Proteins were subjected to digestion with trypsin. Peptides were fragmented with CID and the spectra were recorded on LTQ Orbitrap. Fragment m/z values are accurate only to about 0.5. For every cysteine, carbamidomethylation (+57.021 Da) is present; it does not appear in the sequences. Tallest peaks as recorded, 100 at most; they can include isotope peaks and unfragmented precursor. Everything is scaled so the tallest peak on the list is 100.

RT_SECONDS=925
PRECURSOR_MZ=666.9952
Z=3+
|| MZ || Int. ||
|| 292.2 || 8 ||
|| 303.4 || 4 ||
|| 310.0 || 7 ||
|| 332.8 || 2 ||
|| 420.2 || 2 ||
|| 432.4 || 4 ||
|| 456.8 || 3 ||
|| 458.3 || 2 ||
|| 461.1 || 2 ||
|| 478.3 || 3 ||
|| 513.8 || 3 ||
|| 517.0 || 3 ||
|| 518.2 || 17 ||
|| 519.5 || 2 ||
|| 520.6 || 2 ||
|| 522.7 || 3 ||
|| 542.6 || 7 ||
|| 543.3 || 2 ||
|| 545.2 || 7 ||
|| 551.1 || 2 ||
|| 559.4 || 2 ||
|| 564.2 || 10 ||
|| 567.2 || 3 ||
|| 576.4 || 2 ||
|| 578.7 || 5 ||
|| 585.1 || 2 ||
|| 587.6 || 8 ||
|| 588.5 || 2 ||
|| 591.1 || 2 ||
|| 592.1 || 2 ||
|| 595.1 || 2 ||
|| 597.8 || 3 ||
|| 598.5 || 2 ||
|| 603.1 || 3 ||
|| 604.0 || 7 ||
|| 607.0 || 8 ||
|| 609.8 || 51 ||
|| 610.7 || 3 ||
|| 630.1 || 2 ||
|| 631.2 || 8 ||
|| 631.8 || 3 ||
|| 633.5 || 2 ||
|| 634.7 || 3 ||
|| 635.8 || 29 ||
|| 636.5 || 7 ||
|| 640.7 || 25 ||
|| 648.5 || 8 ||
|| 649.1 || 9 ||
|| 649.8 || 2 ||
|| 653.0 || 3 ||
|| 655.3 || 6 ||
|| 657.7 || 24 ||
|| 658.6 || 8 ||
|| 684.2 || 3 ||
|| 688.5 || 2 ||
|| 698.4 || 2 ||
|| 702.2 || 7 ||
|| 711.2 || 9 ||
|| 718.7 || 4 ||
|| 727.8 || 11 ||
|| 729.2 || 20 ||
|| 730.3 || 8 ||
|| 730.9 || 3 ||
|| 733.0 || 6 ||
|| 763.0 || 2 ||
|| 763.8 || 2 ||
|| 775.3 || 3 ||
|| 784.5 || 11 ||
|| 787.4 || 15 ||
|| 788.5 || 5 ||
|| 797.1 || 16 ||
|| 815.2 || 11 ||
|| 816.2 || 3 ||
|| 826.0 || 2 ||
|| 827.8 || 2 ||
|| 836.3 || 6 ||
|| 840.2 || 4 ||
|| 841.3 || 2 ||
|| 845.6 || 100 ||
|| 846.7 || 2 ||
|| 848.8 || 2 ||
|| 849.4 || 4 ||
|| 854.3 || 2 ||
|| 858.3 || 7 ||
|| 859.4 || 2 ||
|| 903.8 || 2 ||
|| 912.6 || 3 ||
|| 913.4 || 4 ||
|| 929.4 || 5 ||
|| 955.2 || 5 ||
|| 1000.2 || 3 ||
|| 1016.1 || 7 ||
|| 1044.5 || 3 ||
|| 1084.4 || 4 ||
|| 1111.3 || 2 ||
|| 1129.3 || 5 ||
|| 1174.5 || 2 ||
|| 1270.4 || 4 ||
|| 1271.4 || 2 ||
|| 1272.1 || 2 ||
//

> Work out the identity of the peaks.
432.4: y4, 545.2: y5, 787.4: y7, 1044.5: y9, 587.6: y10^2, 635.8: y11^2, 733.0: y13^2, 797.1: y14^2, 845.6: y15^2, 609.8: y16^3, 310.0: b3, 729.2: b7, 478.3: b9^2, 1084.4: b10, 727.8: b13^2, 784.5: b14^2, 292.2: b3-18, 518.2: b5-17, 711.2: b7-18, 564.2: y15^3 or a6, 730.3: b7 iso1, 788.5: y7 iso1

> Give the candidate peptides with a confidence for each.
GDHPQGHPEEKELIEGAR (confidence 0.99)

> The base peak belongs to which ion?
At m/z 845.6: y15^2, corresponding to the last 15 residues (PQGHPEEKELIEGAR), charge 2+.

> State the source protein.
4-hydroxy-tetrahydrodipicolinate reductase (dapB, A0A2T5ILL8), residues 176 to 193.

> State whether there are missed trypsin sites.
1 in total, after K11.

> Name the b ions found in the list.
b3, b7, b9, b10, b13 and b14.